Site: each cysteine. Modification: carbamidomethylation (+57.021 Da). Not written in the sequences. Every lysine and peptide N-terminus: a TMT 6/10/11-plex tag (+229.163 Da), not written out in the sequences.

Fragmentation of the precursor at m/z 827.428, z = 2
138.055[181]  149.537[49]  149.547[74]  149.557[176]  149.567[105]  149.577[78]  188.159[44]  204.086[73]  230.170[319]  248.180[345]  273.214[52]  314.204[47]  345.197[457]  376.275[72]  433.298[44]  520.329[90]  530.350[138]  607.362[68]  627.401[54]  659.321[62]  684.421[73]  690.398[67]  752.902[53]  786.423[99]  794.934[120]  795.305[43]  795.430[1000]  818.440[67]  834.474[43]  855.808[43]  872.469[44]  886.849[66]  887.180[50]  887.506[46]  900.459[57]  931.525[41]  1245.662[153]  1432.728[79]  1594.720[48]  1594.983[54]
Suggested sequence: N(deam)GQEIQM(ox)SGSK
Estimated confidence: high
PTMs: deamidation on N1 and oxidation on M7 | Formula: C62[13C]8H118N16[15N]2O25S | Theoretical neutral mass: 1652.8445 Da | Intensity explained: 50% | Backbone bonds with an ion: 6 of 10 | Neutral mass: 1652.841 Da | Order not fixed by the main ion series: G2-E4, I5-Q6, G9-S10
Peak identities:
138.055[181](none)  149.537[49](none)  149.547[74](none)  149.557[176](none)  149.567[105](none)  149.577[78](none)  188.159[44](none)  204.086[73](none)  230.170[319](cleaved tag)  248.180[345](none)  273.214[52](none)  314.204[47](none)  345.197[457](b1)  376.275[72](y1)  433.298[44](none)  520.329[90](y3)  530.350[138](none)  607.362[68](y4)  627.401[54](none)  659.321[62](b4)  684.421[73](none)  690.398[67](y5-CH4SO)  752.902[53](none)  786.423[99](none)  794.934[120](none)  795.305[43](none)  795.430[1000](parent-CH4SO(2+))  818.440[67](none)  834.474[43](none)  855.808[43](none)  872.469[44](a6)  886.849[66](none)  887.180[50](none)  887.506[46](none)  900.459[57](b6)  931.525[41](none)  1245.662[153](y10-CH4SO)  1432.728[79](none)  1594.720[48](none)  1594.983[54](none)

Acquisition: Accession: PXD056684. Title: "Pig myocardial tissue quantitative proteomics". The sample was taken from Sus scrofa domesticus. Sample conditions: strain: Large White; material: myocardial tissue. Protease used: trypsin. Acquisition details: instrument Orbitrap Fusion, fragmentation HCD.